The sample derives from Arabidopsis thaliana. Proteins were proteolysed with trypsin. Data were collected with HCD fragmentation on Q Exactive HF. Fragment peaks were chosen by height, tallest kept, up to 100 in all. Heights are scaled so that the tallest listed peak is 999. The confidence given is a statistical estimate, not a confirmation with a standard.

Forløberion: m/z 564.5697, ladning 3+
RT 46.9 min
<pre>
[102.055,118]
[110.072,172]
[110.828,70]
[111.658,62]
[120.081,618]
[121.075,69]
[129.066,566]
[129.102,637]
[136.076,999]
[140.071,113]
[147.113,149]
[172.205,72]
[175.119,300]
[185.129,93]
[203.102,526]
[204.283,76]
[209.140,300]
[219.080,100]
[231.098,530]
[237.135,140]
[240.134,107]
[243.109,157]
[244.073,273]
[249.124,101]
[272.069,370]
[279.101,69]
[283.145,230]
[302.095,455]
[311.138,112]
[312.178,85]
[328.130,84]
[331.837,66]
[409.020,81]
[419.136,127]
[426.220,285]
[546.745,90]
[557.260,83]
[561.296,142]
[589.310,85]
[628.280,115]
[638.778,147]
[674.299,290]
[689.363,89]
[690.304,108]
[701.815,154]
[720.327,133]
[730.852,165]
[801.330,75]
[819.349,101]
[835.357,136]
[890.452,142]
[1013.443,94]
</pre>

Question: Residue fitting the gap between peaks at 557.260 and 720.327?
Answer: The gap amounts to 163.067; the matching residue is tyrosine (Y) at residue mass 163.063.

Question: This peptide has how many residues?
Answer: The peptide is 12 residues long.

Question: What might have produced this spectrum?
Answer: EC[+57.0215]FYEKDYMNHR
Conf.: 0.99

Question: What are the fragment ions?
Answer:
136.076  immonium Y
120.081  immonium F
272.069  b2-H2O
175.119  y1
426.220  y3
110.072  immonium H
701.815  y10++
835.357  y6
720.327  y5
419.136  b3-H2O
102.055  a1
628.280  y9++
546.745  y8++
312.178  y2
557.260  y4

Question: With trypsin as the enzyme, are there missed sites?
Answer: After K6; 1 in total.

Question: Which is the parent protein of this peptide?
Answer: Nucleolar protein (At1g63810, Q0WVM5), residues 107 to 118; number of other genes with the same peptide: 5.

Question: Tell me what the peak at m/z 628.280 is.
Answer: The signal at m/z 628.280 corresponds to y9++, namely the last 9 residues (YEKDYMNHR), charge 2+.